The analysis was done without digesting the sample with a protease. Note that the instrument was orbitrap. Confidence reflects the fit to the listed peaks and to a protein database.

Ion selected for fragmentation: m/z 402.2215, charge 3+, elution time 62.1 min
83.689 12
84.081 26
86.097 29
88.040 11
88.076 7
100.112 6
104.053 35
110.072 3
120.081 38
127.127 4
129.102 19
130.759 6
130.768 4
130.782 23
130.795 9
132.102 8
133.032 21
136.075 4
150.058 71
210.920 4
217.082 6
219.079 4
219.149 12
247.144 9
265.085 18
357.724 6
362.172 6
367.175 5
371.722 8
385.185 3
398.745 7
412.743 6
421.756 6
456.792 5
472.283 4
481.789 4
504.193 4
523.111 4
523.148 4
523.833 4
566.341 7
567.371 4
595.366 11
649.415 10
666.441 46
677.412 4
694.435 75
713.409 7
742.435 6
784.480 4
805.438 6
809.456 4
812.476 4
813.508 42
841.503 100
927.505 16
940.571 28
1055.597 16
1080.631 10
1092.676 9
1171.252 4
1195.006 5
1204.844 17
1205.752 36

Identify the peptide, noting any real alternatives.
KPRNVVFVDM (0.99)

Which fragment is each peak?
- imm(K-NH3), 84.081
- imm(D), 88.040
- imm(M), 104.053
- imm(F), 120.081
- y_1, 150.058
- internal-VF-CO, 219.149
- internal-VF, 247.144
- y_2, 265.085
- internal-FVD, 362.172
- b_7-NH3++, 412.743
- internal-PRNVV, 566.341
- a_5, 567.371
- b_5, 595.366
- a_6, 666.441
- b_6-NH3, 677.412
- b_6, 694.435
- internal-PRNVVF, 713.409
- a_7, 813.508
- b_7, 841.503
- b_8, 940.571
- b_9, 1055.597

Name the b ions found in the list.
b5, b6, b7, b8 and b9.

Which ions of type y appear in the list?
y1 and y2.

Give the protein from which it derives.
Heat shock 70 kDa protein 4 (HSPA4, P34932), residues 194 to 203.

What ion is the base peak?
The peak at m/z 841.503 comes from b_7, that is, the first 7 residues (KPRNVVF), charge 1+.